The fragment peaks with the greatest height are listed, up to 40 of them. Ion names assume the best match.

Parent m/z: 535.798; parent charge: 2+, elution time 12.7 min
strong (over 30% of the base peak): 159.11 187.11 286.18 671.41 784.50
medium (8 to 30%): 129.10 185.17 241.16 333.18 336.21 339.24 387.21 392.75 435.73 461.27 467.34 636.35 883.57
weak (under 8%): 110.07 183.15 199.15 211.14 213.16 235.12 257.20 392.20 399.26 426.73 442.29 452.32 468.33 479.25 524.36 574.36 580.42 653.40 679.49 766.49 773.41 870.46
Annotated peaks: H immonium = 110.07, y6(2+) = 387.21, y7-H2O(2+) = 426.73, y7(2+) = 435.73, y8(2+) = 479.25, y5 = 636.35, y6 = 773.41, y7 = 870.46
Suggested sequence: ISPHSVFQR (confidence 0.90)
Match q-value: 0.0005 | From protein: Lactose synthase/undecaprenyldiphospho-muramoylpentapeptide beta-N-acetylglucosaminyltransferase (DEACI_0080, A0A8S0W1K8) | Protein positions: 79-87 | Species: Acididesulfobacillus acetoxydans | Measured neutral mass: 1069.581 Da | Order not shown by the fragments: S5-R9
Apparently also in the isolation window: SVVLPLKKGE, 2+, precursor 535.34. Ions: b2 = 187.11, b3 = 286.18, y3 = 333.18, b4 = 399.26, y4 = 461.27, y5 = 574.36, y6 = 671.41, y7 = 784.50, y8 = 883.57

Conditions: This one is from Acididesulfobacillus acetoxydans. Cleaved with trypsin. Instrument: Orbitrap Exploris 480 (fragmentation by HCD).